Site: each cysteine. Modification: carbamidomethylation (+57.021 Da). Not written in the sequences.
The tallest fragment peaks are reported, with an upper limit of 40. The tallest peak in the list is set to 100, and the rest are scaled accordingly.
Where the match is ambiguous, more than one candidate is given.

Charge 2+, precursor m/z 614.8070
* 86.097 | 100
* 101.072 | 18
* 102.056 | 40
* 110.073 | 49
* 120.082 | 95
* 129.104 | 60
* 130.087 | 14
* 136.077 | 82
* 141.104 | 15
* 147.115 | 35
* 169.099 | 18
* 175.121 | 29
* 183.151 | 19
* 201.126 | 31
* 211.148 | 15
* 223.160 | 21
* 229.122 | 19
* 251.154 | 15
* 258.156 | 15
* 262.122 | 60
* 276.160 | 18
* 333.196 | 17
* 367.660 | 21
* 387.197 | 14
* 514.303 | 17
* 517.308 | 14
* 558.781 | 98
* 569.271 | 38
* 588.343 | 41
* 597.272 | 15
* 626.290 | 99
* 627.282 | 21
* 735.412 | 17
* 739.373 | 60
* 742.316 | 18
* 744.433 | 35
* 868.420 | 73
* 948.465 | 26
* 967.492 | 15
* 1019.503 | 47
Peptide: GGFVELGPCHR (confidence 99%)
Chemical formula: C53H81N17O15S | Theoretical neutral mass: 1227.5819 Da | Mass error: +14.3 ppm | Bonds covered: 6 of 10 | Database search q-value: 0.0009 | Protein's organism: Homo sapiens | Termini: one end was not made by the enzyme
Peak assignments: 86.10 Imm-L/I | 626.29 y5 | 120.08 Imm-F | 868.42 y7 | 739.37 y6 | 262.12 b3 | 110.07 Imm-H | 102.06 Imm-E | 569.27 y4 | 201.13 int VE-CO | 175.12 y1 | 229.12 int VE | 967.49 y8

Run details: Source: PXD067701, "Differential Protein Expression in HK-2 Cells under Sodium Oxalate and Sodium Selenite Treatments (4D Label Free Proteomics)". The sample comes from Homo sapiens. The sample: strain: HK-2; material: cells. Enzyme: trypsin. Tandem mass spectra were obtained on Q Exactive by means of HCD fragmentation.